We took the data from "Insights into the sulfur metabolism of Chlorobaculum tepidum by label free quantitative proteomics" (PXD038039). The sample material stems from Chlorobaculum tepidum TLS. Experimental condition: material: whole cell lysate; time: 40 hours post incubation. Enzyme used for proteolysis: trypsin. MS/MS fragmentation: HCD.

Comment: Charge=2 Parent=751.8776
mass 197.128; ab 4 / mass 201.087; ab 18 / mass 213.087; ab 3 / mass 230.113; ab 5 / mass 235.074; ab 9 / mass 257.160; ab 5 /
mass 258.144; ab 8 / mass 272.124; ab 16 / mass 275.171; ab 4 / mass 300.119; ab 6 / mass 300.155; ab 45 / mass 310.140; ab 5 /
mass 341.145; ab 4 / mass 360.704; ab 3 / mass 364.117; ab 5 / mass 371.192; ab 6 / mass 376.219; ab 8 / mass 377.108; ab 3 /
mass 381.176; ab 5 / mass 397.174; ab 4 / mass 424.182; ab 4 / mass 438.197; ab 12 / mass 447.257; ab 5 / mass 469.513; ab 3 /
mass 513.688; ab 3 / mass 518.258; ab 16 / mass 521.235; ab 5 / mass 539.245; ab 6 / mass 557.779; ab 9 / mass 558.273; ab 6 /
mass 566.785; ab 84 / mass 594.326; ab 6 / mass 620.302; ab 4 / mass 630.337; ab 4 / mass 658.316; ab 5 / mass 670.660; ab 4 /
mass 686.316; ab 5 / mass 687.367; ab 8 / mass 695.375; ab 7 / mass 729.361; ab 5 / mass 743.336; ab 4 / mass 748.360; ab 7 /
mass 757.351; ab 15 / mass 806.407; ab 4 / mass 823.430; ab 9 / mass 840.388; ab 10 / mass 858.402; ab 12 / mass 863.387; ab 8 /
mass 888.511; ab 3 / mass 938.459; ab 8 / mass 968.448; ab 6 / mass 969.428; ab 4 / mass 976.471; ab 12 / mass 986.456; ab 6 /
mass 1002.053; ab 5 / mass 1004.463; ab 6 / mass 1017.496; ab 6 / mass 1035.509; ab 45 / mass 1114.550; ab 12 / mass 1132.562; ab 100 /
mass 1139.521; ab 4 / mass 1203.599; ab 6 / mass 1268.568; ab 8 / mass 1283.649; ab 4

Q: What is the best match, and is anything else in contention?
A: VAEAPPDQTFATQK - 99%

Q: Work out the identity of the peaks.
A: 201.087: internal-AE, 213.087: internal-PD, 230.113: internal-QT, 257.160: y(2)-H2O, 258.144: y(2)-NH3, 272.124: internal-AEA, 275.171: y(2), 300.155: b(3), 310.140: internal-PPD, 341.145: internal-PDQ, 371.192: b(4), 376.219: y(3), 381.176: internal-APPD, 438.197: internal-PPDQ, 447.257: y(4), 518.258: y(9)²⁺, 539.245: internal-PPDQT, 557.779: y(10)-H2O²⁺, 558.273: y(10)-NH3²⁺, 566.785: y(10)²⁺, 594.326: y(5), 658.316: y(12)-NH3²⁺, 686.316: internal-PPDQTF, 695.375: y(6), 806.407: y(7)-NH3, 823.430: y(7), 938.459: y(8), 1017.496: y(9)-H2O, 1035.509: y(9), 1114.550: y(10)-H2O, 1132.562: y(10), 1203.599: y(11)
Likely co-fragmented peptide: SM(+15.99)EYIDQTTNER, 2+, precursor 751.82. Ions: 235.074: b(2), 364.117: b(3), 620.302: y(5), 748.360: y(6), 863.387: y(7), 976.471: y(8), 1268.568: y(10)